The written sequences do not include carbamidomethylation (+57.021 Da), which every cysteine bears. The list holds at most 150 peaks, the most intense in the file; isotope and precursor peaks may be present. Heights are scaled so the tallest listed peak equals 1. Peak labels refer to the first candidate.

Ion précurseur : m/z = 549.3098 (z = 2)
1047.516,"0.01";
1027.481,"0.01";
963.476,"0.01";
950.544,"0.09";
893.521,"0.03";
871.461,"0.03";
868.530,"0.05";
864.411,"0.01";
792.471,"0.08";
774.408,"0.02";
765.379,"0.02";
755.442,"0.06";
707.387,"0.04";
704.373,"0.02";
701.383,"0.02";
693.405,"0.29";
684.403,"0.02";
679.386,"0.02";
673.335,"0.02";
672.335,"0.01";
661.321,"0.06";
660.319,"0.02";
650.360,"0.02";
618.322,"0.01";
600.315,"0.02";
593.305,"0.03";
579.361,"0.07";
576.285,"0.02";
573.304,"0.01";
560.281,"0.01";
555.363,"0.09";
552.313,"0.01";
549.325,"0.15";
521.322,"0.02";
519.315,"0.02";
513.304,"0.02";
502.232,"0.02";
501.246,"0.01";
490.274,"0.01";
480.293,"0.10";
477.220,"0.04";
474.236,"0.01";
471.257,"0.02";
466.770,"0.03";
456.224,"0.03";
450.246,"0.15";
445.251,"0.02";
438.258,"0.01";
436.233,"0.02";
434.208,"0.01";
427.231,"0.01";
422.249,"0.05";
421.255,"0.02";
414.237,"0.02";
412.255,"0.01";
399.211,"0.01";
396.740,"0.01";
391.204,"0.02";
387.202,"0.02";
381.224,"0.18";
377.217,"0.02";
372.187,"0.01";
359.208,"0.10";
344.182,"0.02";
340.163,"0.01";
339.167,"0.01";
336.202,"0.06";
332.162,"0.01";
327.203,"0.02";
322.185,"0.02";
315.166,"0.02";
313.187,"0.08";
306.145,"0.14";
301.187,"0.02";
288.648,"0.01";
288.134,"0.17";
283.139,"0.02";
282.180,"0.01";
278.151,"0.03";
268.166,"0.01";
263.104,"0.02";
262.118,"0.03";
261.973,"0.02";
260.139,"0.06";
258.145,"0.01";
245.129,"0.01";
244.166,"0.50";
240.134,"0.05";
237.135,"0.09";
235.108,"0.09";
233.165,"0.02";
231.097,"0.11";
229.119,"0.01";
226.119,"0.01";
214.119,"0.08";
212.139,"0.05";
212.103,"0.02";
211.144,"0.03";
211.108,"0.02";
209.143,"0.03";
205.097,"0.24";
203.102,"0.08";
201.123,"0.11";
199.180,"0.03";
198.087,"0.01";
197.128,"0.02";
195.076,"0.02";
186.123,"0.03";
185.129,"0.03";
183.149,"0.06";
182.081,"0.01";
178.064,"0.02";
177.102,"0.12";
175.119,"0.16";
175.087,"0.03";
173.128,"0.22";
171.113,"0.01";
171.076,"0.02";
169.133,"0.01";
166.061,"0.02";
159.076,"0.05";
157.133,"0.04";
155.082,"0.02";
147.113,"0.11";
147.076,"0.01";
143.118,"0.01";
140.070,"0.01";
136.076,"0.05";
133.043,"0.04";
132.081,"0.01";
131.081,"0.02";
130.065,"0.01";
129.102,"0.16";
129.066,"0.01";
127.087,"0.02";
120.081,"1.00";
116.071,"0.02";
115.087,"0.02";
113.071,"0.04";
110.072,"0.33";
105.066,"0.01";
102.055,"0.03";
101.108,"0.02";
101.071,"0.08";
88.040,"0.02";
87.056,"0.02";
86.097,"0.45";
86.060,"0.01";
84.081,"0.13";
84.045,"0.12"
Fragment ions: y1 at 147.113, y2 at 244.166, y3 at 381.224, y4 at 480.293, y5 at 579.361, y6 at 693.405, y7 at 792.471, y7++ at 396.740, y8 at 893.521, y9 at 950.544, b2 at 205.097, b3 at 306.145, b6 at 618.322, y1-H2O at 129.102, y8-H2O++ at 438.258, y9-H2O++ at 466.770, b3-H2O at 288.134, b4-H2O at 387.202, b5-H2O at 501.246, b5-NH3 at 502.232, b6-H2O at 600.315, a2 at 177.102, a3 at 278.151, internal-GT-CO at 131.081, internal-GT at 159.076, internal-TV-CO at 173.128, internal-VN-CO at 186.123, internal-TV at 201.123, internal-VN at 214.119, internal-VH at 237.135, internal-GTV-H2O at 240.134, internal-GTV at 258.145, internal-VNV at 313.187, internal-TVN at 315.166, internal-VVH at 336.202, internal-GTVN at 372.187, internal-VNVV at 412.255, internal-TVNV at 414.237, internal-NVVH at 450.246, imm K-NH3 at 84.081, imm N at 87.056, imm K at 101.108, imm H at 110.072, imm F at 120.081
Matches:
1. FGTVNVVHPK (0.99)
Mods: none | Elemental formula: C51H80N14O13 | Mass error: +1.9 ppm | Intensity explained: 59% | Bonds covered: 9 of 9 | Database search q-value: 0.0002 | Precursor neutral mass: 1096.605 Da | Residues whose order the peaks leave open: none

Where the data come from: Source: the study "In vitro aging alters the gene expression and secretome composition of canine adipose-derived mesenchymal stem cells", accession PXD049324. Species: Canis lupus familiaris. Sample conditions: strain: adipose-derived mesenchymal stem cells; material: secretome (conditioned culture medium); health: healthy donor; medium: serum-free DMEM low glucose, 48 h; extract: TCA/deoxycholate protein precipitation, trypsin digest. Peptides were generated by digestion with trypsin. Instrument for these spectra: Q Exactive Plus.